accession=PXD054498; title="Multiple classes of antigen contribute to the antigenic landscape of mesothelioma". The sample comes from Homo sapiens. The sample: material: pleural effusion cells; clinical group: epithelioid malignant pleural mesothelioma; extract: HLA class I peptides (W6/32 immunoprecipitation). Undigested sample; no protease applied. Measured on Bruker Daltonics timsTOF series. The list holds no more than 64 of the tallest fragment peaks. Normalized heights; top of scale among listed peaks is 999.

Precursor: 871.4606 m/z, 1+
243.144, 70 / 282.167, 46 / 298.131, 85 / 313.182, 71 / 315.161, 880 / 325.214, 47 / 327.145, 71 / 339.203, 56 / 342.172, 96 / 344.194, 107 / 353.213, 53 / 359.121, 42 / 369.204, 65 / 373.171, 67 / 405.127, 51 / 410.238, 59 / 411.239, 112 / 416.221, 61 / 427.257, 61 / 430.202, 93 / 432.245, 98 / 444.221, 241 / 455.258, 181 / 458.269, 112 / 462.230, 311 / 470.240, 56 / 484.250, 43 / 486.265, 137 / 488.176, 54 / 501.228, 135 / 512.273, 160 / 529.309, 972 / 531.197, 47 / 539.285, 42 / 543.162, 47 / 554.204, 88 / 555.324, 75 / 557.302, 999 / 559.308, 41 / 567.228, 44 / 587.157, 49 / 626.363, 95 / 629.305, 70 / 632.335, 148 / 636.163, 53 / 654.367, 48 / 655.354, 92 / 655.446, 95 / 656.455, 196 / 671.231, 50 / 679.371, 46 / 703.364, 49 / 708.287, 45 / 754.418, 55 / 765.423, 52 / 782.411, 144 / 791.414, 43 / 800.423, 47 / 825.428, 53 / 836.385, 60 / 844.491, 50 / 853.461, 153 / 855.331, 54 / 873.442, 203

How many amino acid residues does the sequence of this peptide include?
Residue count: 9.

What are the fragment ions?
- y3, 315.161
- y4, 462.230
- y6, 632.335
- y7, 703.364
- y8, 800.423
- b4, 353.213
- b5, 410.238
- b6, 557.302
- b7, 654.367
- b8, 782.411
- y4-18, 444.221
- b6-18, 539.285
- a6, 529.309
- a7, 626.363
- a8, 754.418
- precursor-18, 853.461
- PAIG internal, 339.203
- GFPQ internal, 430.202
- PAIGF internal, 486.265

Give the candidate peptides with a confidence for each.
APAIGFPQA, 99%

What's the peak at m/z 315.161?
m/z 315.161 = y3; the last 3 residues (PQA), charge 1+.

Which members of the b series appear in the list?
b4, b5, b6, b7 and b8.

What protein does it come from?
Polypyrimidine tract-binding protein 3 (PTBP3, O95758), residues 312 to 320.

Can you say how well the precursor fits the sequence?
Using the theoretical m/z of 871.4672, one obtains an error of -7.6 ppm.